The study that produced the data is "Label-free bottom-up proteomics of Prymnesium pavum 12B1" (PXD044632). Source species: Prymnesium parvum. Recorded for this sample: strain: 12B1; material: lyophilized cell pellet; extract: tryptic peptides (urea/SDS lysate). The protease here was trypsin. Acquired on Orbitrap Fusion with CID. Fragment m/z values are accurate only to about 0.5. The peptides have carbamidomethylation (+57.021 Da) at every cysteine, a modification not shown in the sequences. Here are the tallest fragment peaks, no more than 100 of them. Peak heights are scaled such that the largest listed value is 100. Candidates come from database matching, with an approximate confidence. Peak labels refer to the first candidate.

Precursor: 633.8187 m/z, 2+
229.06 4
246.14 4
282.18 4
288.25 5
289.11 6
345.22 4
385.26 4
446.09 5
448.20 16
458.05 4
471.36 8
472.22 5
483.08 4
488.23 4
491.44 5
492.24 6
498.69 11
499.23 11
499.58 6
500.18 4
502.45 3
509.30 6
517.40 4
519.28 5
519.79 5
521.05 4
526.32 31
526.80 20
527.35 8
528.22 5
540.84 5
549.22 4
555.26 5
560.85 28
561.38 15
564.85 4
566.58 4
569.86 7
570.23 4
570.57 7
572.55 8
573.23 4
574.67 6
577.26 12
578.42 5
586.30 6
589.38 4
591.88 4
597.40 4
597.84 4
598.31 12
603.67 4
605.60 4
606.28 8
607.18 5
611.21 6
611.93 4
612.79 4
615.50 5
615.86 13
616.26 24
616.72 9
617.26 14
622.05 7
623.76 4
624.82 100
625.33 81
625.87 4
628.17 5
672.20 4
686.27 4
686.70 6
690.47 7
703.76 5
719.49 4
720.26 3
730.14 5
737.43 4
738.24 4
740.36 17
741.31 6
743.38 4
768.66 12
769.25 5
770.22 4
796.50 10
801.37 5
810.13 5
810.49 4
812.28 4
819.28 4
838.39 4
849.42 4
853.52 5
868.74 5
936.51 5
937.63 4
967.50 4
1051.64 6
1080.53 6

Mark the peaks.
m/z 448.20: y4
m/z 577.26: y5
m/z 740.36: y6
m/z 853.52: y7
m/z 526.32: y9^2
m/z 598.31: y11^2
m/z 690.47: b7
m/z 819.28: b8
m/z 936.51: y8-H2O
m/z 560.85: y10-H2O^2
m/z 509.30: b6-H2O
m/z 801.37: b8-H2O
m/z 499.23: a6
m/z 624.82: precursor-H2O^2
m/z 578.42: y5 isotope
m/z 741.31: y6 isotope
m/z 937.63: y8-H2O isotope

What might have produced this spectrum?
AGSPTLYEGPFK
Posterior probability: 0.99

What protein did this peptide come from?
Thioredoxin domain-containing protein (AB1Y20_022557, A0AB34JHC1), residues 169 to 180.

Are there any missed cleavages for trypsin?
No.

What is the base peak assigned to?
m/z 624.82 is assigned as precursor-H2O^2, that is, the whole peptide after loss of water.